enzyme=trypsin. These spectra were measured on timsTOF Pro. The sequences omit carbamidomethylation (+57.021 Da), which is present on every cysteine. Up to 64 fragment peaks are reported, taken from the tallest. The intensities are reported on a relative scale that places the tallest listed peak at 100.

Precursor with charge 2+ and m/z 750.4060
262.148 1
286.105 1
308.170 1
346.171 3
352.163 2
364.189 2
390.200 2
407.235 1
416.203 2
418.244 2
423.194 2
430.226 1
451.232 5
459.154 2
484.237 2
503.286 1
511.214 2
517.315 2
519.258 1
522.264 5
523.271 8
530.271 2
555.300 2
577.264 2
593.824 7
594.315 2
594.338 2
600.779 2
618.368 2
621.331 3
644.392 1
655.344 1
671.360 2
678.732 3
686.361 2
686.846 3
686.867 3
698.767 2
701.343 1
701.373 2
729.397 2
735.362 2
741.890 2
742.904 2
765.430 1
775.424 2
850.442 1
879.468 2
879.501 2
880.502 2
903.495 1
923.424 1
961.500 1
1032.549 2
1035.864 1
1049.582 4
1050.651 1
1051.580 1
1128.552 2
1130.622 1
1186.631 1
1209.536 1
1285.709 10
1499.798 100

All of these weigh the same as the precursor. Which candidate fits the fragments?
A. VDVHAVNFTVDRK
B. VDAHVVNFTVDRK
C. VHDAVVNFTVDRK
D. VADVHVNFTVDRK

A fits best.

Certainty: high, 99%
Ion assignments:
352.163,int DVH
418.244,y(3)
451.232,b(4)
517.315,y(4)
522.264,b(5)
593.824,y(10)++
618.368,y(5)
621.331,b(6)
741.890,p-NH3++
765.430,y(6)
879.468,y(7)
961.500,y(8)-NH3
1032.549,y(9)-NH3
1049.582,y(9)
1186.631,y(10)
1285.709,y(11)
1499.798,p